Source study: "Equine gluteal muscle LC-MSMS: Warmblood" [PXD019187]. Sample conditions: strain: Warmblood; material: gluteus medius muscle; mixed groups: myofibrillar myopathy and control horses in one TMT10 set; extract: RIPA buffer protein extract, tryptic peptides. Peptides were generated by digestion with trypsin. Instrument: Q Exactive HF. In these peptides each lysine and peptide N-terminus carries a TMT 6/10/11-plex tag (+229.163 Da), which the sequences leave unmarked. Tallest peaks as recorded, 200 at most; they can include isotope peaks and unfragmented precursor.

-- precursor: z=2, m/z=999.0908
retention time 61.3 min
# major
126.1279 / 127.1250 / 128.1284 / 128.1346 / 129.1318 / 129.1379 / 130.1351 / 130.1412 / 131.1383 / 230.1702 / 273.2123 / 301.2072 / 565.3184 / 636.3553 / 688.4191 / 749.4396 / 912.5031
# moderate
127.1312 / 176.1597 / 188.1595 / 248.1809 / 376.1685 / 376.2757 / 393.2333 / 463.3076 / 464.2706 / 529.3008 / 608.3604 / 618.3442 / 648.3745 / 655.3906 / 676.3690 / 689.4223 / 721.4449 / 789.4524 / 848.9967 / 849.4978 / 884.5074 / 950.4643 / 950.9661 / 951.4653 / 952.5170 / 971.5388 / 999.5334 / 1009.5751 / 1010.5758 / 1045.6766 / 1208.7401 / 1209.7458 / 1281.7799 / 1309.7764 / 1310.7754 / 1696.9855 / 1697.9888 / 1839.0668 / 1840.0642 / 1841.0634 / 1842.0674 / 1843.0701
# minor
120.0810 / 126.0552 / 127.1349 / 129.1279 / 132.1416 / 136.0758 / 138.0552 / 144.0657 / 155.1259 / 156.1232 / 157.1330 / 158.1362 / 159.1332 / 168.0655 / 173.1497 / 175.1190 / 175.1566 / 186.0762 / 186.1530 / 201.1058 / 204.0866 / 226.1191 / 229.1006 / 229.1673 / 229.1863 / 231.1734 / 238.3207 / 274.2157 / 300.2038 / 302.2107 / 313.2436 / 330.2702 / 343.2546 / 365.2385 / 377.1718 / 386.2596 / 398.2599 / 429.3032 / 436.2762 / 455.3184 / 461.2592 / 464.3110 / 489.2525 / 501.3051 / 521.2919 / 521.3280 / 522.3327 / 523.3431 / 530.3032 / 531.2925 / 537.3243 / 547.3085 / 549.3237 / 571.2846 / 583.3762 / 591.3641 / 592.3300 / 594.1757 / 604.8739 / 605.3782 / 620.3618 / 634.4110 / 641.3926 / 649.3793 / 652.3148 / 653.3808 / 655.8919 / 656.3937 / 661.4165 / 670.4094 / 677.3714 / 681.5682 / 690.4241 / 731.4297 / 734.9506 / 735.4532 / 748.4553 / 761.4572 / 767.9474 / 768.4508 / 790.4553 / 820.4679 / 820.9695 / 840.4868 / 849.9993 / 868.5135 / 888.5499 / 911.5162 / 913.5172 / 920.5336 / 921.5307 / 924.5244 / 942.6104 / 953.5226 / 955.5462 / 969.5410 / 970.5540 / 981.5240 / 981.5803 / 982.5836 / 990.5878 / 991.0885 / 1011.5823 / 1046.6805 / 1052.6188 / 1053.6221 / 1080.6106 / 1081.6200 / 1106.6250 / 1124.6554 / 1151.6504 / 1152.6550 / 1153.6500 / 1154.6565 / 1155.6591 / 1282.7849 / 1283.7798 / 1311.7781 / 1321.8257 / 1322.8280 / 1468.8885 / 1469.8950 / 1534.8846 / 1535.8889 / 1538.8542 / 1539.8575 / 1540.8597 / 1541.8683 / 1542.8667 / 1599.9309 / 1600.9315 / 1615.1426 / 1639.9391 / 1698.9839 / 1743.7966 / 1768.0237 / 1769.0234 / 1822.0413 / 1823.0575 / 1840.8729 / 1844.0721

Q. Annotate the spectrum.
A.
mz,ion
376.2757,y1
463.3076,y2
591.3641,y3
688.4191,y4
1045.6766,y5
523.3431,y5++
1208.7401,y6
604.8739,y6++
1321.8257,y7
661.4165,y7++
1468.8885,y8
734.9506,y8++
1599.9309,y9
1696.9855,y10
848.9967,y10++
301.2072,b1
398.2599,b2
529.3008,b3
676.3690,b4
789.4524,b5
952.5170,b6
1309.7764,b7
655.3906,b7++
1534.8846,b9
767.9474,b9++
670.4094,y4-H2O
840.4868,y10-NH3++
273.2123,a1
501.3051,a3
648.3745,a4
761.4572,a5
924.5244,a6
1281.7799,a7
990.5878,prec-NH3++
376.1685,int(PMF)
489.2525,int(PMFI)
583.3762,int(KPQ)
634.4110,int(IYK)
652.3148,int(PMFIY)
1009.5751,int(PMFIYK)
120.0810,imm. F
136.0758,imm. Y
230.1702,tag ion
126.1279,reporter
127.1250,reporter
127.1312,reporter
127.1349,reporter
128.1284,reporter
128.1346,reporter
129.1279,reporter
129.1318,reporter
129.1379,reporter
130.1351,reporter
130.1412,reporter
131.1383,reporter
132.1416,reporter isotope
231.1734,tag ion isotope
274.2157,a1 isotope
302.2107,b1 isotope
377.1718,int(PMF) isotope
464.3110,y2 isotope
530.3032,b3 isotope
605.3782,y6++ isotope
649.3793,a4 isotope
655.8919,b7++ isotope
656.3937,b7++ 2nd isotope
677.3714,b4 isotope
689.4223,y4 isotope
690.4241,y4 2nd isotope
735.4532,y8++ isotope
768.4508,b9++ isotope
790.4553,b5 isotope
849.4978,y10++ isotope
849.9993,y10++ 2nd isotope
953.5226,b6 isotope
991.0885,prec-NH3++ isotope
1010.5758,int(PMFIYK) isotope
1011.5823,int(PMFIYK) 2nd isotope
1046.6805,y5 isotope
1209.7458,y6 isotope
1282.7849,a7 isotope
1283.7798,a7 2nd isotope
1310.7754,b7 isotope
1311.7781,b7 2nd isotope
1322.8280,y7 isotope
1469.8950,y8 isotope
1535.8889,b9 isotope
1600.9315,y9 isotope
1697.9888,y10 isotope
1698.9839,y10 2nd isotope

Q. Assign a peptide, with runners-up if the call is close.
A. APMFIYKPQSK (confidence 0.99)

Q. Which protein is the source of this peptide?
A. Myotilin (MYOT, A0A9L0SLA5), residues 658 to 668.